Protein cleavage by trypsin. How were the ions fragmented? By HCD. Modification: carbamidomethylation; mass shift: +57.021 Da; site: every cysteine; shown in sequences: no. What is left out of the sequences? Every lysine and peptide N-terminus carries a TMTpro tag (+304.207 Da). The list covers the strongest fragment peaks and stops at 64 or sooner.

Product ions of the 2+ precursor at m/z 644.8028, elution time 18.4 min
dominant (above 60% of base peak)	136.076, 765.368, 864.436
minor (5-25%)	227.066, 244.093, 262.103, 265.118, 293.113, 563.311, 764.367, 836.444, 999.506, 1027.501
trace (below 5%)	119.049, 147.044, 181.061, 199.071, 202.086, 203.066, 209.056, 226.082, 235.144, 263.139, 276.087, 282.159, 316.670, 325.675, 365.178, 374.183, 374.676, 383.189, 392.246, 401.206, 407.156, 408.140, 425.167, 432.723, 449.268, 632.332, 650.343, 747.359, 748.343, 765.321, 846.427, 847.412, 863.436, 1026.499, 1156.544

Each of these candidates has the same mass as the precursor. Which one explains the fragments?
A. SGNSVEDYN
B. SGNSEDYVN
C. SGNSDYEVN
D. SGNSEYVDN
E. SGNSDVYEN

Answer: E
Matched b and y ions by option: 5 for A, 5 for B, 6 for C, 5 for D and 10 for E.

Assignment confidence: 0.99
Labelled peaks:
136.076 → Y immonium
203.066 → internal SD
235.144 → internal VY-CO
244.093 → y2-H2O
262.103 → y2
263.139 → internal VY
265.118 → internal YE-CO
293.113 → internal YE
392.246 → b1
407.156 → y3-H2O
408.140 → y3-NH3
425.167 → y3
449.268 → b2
563.311 → b3
632.332 → b4-H2O
650.343 → b4
747.359 → b5-H2O
748.343 → b5-NH3
765.368 → b5
836.444 → a6
846.427 → b6-H2O
847.412 → b6-NH3
864.436 → b6
999.506 → a7
1027.501 → b7
1156.544 → b8